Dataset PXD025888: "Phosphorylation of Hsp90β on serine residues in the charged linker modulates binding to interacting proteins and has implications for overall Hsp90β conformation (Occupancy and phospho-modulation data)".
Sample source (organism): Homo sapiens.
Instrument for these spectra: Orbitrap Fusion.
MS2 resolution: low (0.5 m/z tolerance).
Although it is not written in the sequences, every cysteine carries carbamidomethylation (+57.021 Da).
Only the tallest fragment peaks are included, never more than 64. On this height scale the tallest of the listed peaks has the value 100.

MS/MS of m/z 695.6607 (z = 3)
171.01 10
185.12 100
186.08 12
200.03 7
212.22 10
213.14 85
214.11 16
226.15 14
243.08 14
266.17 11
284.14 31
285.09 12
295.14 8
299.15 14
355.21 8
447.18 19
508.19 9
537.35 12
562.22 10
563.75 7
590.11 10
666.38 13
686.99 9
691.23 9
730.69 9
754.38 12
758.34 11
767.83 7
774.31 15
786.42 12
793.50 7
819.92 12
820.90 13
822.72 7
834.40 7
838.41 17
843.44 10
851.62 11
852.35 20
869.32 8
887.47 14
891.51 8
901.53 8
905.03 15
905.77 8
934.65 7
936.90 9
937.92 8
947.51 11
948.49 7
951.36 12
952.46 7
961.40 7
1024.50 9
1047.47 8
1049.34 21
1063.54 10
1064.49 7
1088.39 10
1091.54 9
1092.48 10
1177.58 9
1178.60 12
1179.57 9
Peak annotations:
m/z 185.12: a2
m/z 213.14: b2
m/z 266.17: b3-H2O or y2-H2O
m/z 284.14: y2 or b3
m/z 355.21: a4
m/z 447.18: y3
m/z 562.22: y4
m/z 666.38: y10++
m/z 691.23: y5
m/z 730.69: y11++
m/z 754.38: b7
m/z 819.92: b14++
m/z 838.41: y6
m/z 852.35: y13++
m/z 936.90: y15++
m/z 951.36: y7
m/z 952.46: y7 M+1
m/z 1088.39: y8
Assignment: VLAVNQENEHLM(+15.99)EDYEK(+8.01) (prob. 0.99)
PTMs: oxidation on M12 and a heavy SILAC label on K17; Precursor mass error: -0.4 ppm; Share of listed intensity explained: 45%; Cleavages seen: 10 of 16; From protein: Alpha-actinin-4 (ACTN4, O43707); Observed mass: 2083.960 Da